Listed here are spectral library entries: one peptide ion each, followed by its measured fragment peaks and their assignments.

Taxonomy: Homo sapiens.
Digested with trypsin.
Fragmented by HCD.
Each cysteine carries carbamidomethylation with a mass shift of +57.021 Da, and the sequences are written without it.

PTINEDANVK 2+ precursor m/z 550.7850
mz 129.103 intensity 20 (y1-18) / mz 130.086 intensity 22 (y1-17) / mz 147.113 intensity 20 (y1) / mz 169.096 intensity 11 / mz 171.114 intensity 79 (a2)
mz 181.098 intensity 72 (b2-18) / mz 187.146 intensity 23 / mz 199.109 intensity 74 (b2) / mz 221.086 intensity 8 / mz 244.094 intensity 9 (internal NE)
mz 246.183 intensity 8 (y2) / mz 294.182 intensity 19 (b3-18) / mz 343.199 intensity 10 (y3-17) / mz 360.224 intensity 11 (y3) / mz 417.727 intensity 10
mz 426.257 intensity 8 / mz 426.733 intensity 57 / mz 428.718 intensity 28 / mz 430.158 intensity 8 (internal NEDA) / mz 431.263 intensity 51 (y4)
mz 479.759 intensity 36 / mz 480.253 intensity 10 / mz 482.273 intensity 7 / mz 490.781 intensity 100 / mz 492.766 intensity 19
mz 498.732 intensity 25 / mz 501.772 intensity 80 / mz 509.722 intensity 23 / mz 544.202 intensity 7 / mz 546.289 intensity 33 (y5)
mz 643.266 intensity 8 / mz 657.322 intensity 8 (y6-18) / mz 675.331 intensity 36 (y6) / mz 772.351 intensity 8 (y7-17) / mz 789.376 intensity 89 (y7)
mz 830.479 intensity 10 / mz 902.464 intensity 76 (y8) / mz 958.578 intensity 8 / mz 986.486 intensity 7 (y9-17) / mz 1003.508 intensity 53 (y9)
Posterior probability: 0.99

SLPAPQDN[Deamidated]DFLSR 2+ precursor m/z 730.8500
mz 110.070 intensity 12 / mz 120.079 intensity 19 (Imm-F) / mz 129.101 intensity 23 / mz 130.085 intensity 9 / mz 133.059 intensity 8
mz 136.074 intensity 28 / mz 141.100 intensity 17 (internal PA-28) / mz 147.111 intensity 18 / mz 169.095 intensity 23 (internal PA) / mz 173.126 intensity 28 (a2)
mz 175.116 intensity 10 (y1) / mz 185.162 intensity 9 / mz 201.121 intensity 13 (b2) / mz 210.146 intensity 9 / mz 221.125 intensity 14
mz 226.115 intensity 14 (internal PQ) / mz 298.172 intensity 6 (b3) / mz 322.183 intensity 10 / mz 324.187 intensity 14 / mz 341.140 intensity 10 (internal PQD)
mz 393.208 intensity 23 / mz 447.853 intensity 12 / mz 464.247 intensity 24 / mz 522.295 intensity 15 (y4) / mz 538.234 intensity 5 (y9-17^2)
mz 546.745 intensity 100 (y9^2) / mz 585.354 intensity 5 / mz 630.784 intensity 17 (y11^2) / mz 637.320 intensity 17 (y5) / mz 718.161 intensity 12
mz 718.364 intensity 17 / mz 718.559 intensity 8 / mz 752.343 intensity 12 (y6) / mz 754.289 intensity 12 / mz 865.323 intensity 13
mz 867.377 intensity 16 (y7) / mz 882.346 intensity 13 / mz 981.410 intensity 12 / mz 1092.482 intensity 32 (y9) / mz 1139.473 intensity 10
Posterior probability: 0.99

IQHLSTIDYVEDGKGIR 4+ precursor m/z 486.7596
mz 101.071 intensity 15 (Imm-Q) / mz 102.055 intensity 20 (Imm-E) / mz 110.072 intensity 96 (Imm-H) / mz 120.081 intensity 72 / mz 129.102 intensity 100
mz 130.086 intensity 21 / mz 136.076 intensity 95 (Imm-Y) / mz 147.113 intensity 29 / mz 175.119 intensity 57 (y1) / mz 187.108 intensity 59
mz 197.128 intensity 21 (internal TI-18) / mz 200.139 intensity 42 / mz 201.124 intensity 31 (internal LS) / mz 215.139 intensity 21 (internal TI) / mz 229.118 intensity 18 (internal ID)
mz 235.144 intensity 24 / mz 244.166 intensity 28 / mz 249.099 intensity 18 / mz 251.102 intensity 76 (internal DY-28) / mz 251.149 intensity 21 (internal HL)
mz 258.144 intensity 27 / mz 275.171 intensity 17 / mz 279.098 intensity 32 (internal DY) / mz 290.161 intensity 17 (b5^2) / mz 308.171 intensity 29
mz 345.224 intensity 27 (y3) / mz 379.208 intensity 48 (b3) / mz 437.244 intensity 20 (y8^2) / mz 509.273 intensity 15 / mz 530.341 intensity 55 (y5)
mz 601.345 intensity 17 / mz 619.357 intensity 16 / mz 644.357 intensity 16 / mz 645.366 intensity 51 (y6) / mz 662.364 intensity 14 (b6-18)
mz 725.345 intensity 23 / mz 745.420 intensity 48 / mz 759.423 intensity 18 / mz 774.409 intensity 72 (y7) / mz 873.478 intensity 35 (y8)
Posterior probability: 0.99

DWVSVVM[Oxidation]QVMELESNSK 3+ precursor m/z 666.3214
mz 130.065 intensity 9 / mz 132.081 intensity 9 / mz 143.045 intensity 10 / mz 159.092 intensity 9 (Imm-W) / mz 187.087 intensity 12
mz 187.108 intensity 10 (internal VS) / mz 234.145 intensity 12 (y2) / mz 256.108 intensity 9 / mz 260.107 intensity 18 / mz 261.089 intensity 10 (internal ME)
mz 268.166 intensity 11 (internal VSV-18) / mz 274.119 intensity 64 (a2) / mz 284.101 intensity 40 (b2-18) / mz 286.179 intensity 8 (internal VSV) / mz 302.114 intensity 100 (b2)
mz 348.189 intensity 12 (y3) / mz 359.175 intensity 8 (internal QVM) / mz 373.190 intensity 6 (a3) / mz 401.182 intensity 19 (b3) / mz 435.220 intensity 49 (y4)
mz 470.204 intensity 23 (b4-18) / mz 488.214 intensity 7 (b4) / mz 541.280 intensity 6 / mz 546.252 intensity 10 (y5-18) / mz 564.263 intensity 47 (y5)
mz 569.272 intensity 26 (b5-18) / mz 572.352 intensity 8 / mz 587.283 intensity 10 (b5) / mz 677.347 intensity 45 (y6) / mz 682.357 intensity 6
mz 686.351 intensity 6 (b6) / mz 700.370 intensity 12 / mz 786.448 intensity 9 / mz 788.377 intensity 10 (y7-18) / mz 806.390 intensity 48 (y7)
mz 937.431 intensity 52 (y8) / mz 953.426 intensity 10 / mz 1036.497 intensity 17 (y9) / mz 1052.492 intensity 7 / mz 1164.559 intensity 8 (y10)
Posterior probability: 0.90

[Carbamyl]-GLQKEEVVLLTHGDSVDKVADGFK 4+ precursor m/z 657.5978
mz 195.088 intensity 21 (internal HG) / mz 214.118 intensity 28 (b2) / mz 219.149 intensity 83 / mz 226.118 intensity 23 / mz 231.145 intensity 15
mz 233.165 intensity 18 / mz 239.114 intensity 40 (internal TH) / mz 240.134 intensity 22 / mz 246.181 intensity 15 / mz 247.144 intensity 74
mz 351.202 intensity 87 (y3) / mz 466.229 intensity 25 (y4) / mz 486.256 intensity 19 (internal KEEV) / mz 537.266 intensity 79 (y5) / mz 585.326 intensity 23
mz 599.316 intensity 16 (b5) / mz 611.235 intensity 18 / mz 619.309 intensity 24 (y12^2) / mz 636.334 intensity 60 (y6) / mz 673.426 intensity 22
mz 678.832 intensity 14 (y13-18^2) / mz 685.351 intensity 15 / mz 687.835 intensity 70 (y13^2) / mz 695.372 intensity 14 / mz 728.355 intensity 63 (b6)
mz 738.358 intensity 48 (y14^2) / mz 764.429 intensity 32 (y7) / mz 784.421 intensity 23 / mz 794.902 intensity 31 (y15^2) / mz 827.426 intensity 54 (b7)
mz 851.443 intensity 21 (y16^2) / mz 851.945 intensity 29 (y16^2 isotope) / mz 879.455 intensity 31 (y8) / mz 883.488 intensity 19 / mz 900.548 intensity 18
mz 926.492 intensity 28 (b8) / mz 957.572 intensity 100 / mz 1065.558 intensity 15 (y10) / mz 1070.656 intensity 61 / mz 1237.606 intensity 47 (y12)
Posterior probability: 0.99